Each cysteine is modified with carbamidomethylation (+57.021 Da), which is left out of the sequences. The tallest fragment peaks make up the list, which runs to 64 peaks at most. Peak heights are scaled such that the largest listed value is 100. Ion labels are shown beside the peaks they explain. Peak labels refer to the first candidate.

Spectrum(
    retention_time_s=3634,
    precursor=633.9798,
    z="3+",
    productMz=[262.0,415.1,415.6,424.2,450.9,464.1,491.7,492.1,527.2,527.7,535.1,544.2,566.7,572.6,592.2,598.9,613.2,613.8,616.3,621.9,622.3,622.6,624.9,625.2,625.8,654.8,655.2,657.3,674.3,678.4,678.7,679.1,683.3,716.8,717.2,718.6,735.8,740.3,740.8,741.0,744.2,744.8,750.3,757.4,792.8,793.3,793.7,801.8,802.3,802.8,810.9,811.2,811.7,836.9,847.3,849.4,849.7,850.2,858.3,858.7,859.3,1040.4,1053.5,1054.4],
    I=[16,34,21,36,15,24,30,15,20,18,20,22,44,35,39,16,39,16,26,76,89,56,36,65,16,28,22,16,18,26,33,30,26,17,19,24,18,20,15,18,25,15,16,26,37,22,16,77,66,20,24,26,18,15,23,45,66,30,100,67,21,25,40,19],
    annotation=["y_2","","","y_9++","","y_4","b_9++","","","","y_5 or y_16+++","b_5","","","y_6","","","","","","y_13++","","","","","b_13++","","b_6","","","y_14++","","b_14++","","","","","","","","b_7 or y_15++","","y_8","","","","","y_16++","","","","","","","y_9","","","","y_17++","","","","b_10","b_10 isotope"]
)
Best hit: ALIDMISTHAPGTGASDSR
Certainty: 0.99
PTMs: none | Molecular formula: C78H130N24O29S | Calculated mass: 1898.9156 Da | Error: +1.0 ppm | Cleavages seen: 11 of 18 | Neutral mass: 1898.918 Da | Order taken from the database: A1-L2, D4-M5, S7-H9, G12-T13, S16-D17, S18-R19

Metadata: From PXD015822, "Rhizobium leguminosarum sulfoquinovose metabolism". The sample derives from Rhizobium cf. leguminosarum. Recorded for this sample: material: whole cell lysate; treatment: sulfoquinovose. The protease used was trypsin. Tandem mass spectra were obtained on LTQ Orbitrap Elite by means of CID fragmentation. Fragment tolerance: 0.5 m/z.